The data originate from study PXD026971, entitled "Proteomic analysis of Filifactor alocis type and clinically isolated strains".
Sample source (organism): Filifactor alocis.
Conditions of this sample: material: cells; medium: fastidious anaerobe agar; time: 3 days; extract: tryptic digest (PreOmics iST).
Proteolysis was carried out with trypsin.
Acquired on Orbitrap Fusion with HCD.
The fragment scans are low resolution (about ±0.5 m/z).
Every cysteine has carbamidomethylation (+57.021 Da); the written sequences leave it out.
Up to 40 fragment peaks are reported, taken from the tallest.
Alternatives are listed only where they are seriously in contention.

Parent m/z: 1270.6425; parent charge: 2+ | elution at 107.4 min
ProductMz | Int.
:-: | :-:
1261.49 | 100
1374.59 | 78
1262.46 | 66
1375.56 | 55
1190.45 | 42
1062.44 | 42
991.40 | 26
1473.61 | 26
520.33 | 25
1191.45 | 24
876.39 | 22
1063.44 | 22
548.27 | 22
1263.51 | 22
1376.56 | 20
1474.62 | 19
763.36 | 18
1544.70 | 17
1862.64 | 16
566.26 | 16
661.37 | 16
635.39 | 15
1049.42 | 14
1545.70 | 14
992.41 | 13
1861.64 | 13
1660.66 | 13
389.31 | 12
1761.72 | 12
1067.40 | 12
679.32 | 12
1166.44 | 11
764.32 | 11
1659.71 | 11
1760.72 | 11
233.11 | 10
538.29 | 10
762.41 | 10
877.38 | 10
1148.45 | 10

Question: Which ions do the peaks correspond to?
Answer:
389.31	y3 +LTR
520.33	y4 +M
635.39	y5 +D
763.36	y6 +Q
876.39	y7 +L
991.40	y8 +D
1062.44	y9 +A
1190.45	y10 +Q
1261.49	y11 +A
1374.59	y12 +I
1473.61	y13 +V
1544.70	y14 +A
1659.71	y15 +D
1760.72	y16 +T
233.11	b2 +TM
566.26	b5 +LGY
679.32	b6 +L
1067.40	b10
1166.44	b11 +V
548.27	b5-18
661.37	b6-18
762.41	b7-18
1049.42	b10-18
1148.45	b11-18
538.29	a5
764.32	y6+i
877.38	y7+i
992.41	y8+i
1063.44	y9+i
1191.45	y10+i
1262.46	y11+i
1375.56	y12+i
1474.62	y13+i
1545.70	y14+i
1660.66	y15+i
1761.72	y16+i

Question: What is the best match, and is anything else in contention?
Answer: TMLGYLTTDAVIAQADLQDMLTR
Probability correct: 99%

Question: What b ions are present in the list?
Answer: b2, b5, b6, b10 and b11.

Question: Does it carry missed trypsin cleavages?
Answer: The peptide contains none.